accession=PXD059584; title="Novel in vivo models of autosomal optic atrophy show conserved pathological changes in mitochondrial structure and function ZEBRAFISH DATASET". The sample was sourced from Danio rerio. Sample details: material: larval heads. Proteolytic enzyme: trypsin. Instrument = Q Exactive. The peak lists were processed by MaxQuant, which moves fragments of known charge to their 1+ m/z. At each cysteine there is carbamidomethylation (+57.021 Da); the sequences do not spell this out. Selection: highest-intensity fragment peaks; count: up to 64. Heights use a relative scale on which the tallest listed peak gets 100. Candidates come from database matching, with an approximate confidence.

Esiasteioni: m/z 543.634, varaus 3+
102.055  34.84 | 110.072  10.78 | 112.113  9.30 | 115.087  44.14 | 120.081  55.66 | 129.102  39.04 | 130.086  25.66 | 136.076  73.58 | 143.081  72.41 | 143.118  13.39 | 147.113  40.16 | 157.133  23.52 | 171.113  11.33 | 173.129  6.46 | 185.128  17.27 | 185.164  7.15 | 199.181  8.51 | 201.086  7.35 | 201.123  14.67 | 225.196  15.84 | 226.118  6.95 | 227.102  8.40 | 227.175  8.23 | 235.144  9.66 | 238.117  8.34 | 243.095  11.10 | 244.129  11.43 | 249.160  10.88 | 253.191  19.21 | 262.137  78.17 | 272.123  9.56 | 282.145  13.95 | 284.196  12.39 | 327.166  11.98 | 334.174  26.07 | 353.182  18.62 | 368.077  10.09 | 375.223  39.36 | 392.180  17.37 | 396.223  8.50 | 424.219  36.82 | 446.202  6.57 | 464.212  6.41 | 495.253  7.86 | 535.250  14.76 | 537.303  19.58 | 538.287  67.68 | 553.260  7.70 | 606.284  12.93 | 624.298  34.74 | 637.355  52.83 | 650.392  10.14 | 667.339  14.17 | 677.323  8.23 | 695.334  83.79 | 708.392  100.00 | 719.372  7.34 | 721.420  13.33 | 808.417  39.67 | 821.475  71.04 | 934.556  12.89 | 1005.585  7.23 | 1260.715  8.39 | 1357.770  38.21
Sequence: AAEPPSAAILAVYLDK
Confidence: 99%
PTMs: none
Calculated mass: 1627.8821 Da
Cleavages seen: 13 of 15
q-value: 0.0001
Protein match: Extended synaptotagmin-1 isoform X1 (esyt1b, A0A8N7T8M6)
Protein positions: 458-473
Peak assignments:
m/z 147.113: y1
m/z 262.137: y2
m/z 375.223: y3
m/z 538.287: y4
m/z 637.355: y5
m/z 708.392: y6
m/z 821.475: y7
m/z 934.556: y8
m/z 1260.715: y12
m/z 1357.770: y13
m/z 143.081: b2
m/z 272.123: b3
m/z 553.260: b6
m/z 624.298: b7
m/z 695.334: b8
m/z 808.417: b9
m/z 129.102: y1-H2O
m/z 130.086: y1-NH3
m/z 535.250: b6-H2O
m/z 606.284: b7-H2O
m/z 677.323: b8-H2O
m/z 115.087: a2
m/z 244.129: a3
m/z 667.339: a8
m/z 143.118: AV-CO internal
m/z 157.133: AI-CO internal
m/z 171.113: AV internal
m/z 185.128: AI internal
m/z 199.181: IL-CO internal
m/z 201.086: AE internal
m/z 227.102: EP internal
m/z 227.175: IL internal
m/z 282.145: PPS internal
m/z 284.196: LAV internal
m/z 327.166: PSAA internal
m/z 334.174: AVY internal
m/z 353.182: PPSA internal
m/z 392.180: YLD internal
m/z 424.219: PPSAA internal
m/z 537.303: PPSAAI internal
m/z 102.055: immonium E
m/z 136.076: immonium Y